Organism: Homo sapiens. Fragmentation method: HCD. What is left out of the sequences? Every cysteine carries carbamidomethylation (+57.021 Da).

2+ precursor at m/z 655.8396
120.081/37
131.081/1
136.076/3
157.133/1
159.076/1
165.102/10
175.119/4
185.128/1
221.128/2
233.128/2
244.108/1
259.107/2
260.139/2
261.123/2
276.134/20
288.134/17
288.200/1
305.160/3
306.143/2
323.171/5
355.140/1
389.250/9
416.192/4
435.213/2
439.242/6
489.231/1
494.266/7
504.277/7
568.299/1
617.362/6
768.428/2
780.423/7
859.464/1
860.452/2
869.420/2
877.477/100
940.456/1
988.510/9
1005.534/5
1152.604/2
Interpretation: GTFQPYLDTLR
Probability: 99%
Alternative assignments: none
Mods: none
Calculated mass: 1309.6667 Da
Error: -1.5 ppm
Share of listed intensity explained: 87%
Cleavages seen: 9 of 10
Protein: Signal recognition particle receptor subunit beta (SRPRB, Q9Y5M8)
Location: 17-27
Protein's organism: Homo sapiens
Annotation:
120.081/37 immonium F
131.081/1 a2+
136.076/3 immonium Y
157.133/1 ?
159.076/1 b2+
165.102/10 ?
175.119/4 y1+
185.128/1 ?
221.128/2 ?
233.128/2 PY-CO internal
244.108/1 ?
259.107/2 ?
260.139/2 ?
261.123/2 PY internal
276.134/20 FQ internal
288.134/17 b3-H2O+
288.200/1 y2+
305.160/3 ?
306.143/2 b3+
323.171/5 ?
355.140/1 ?
389.250/9 y3+
416.192/4 b4-H2O+
435.213/2 ?
439.242/6 y7++
489.231/1 PYLD internal
494.266/7 y8-H2O++
504.277/7 y4+
568.299/1 ?
617.362/6 y5+
768.428/2 ?
780.423/7 y6+
859.464/1 y7-H2O+
860.452/2 y7-NH3+
869.420/2 ?
877.477/100 y7+
940.456/1 ?
988.510/9 y8-NH3+
1005.534/5 y8+
1152.604/2 y9+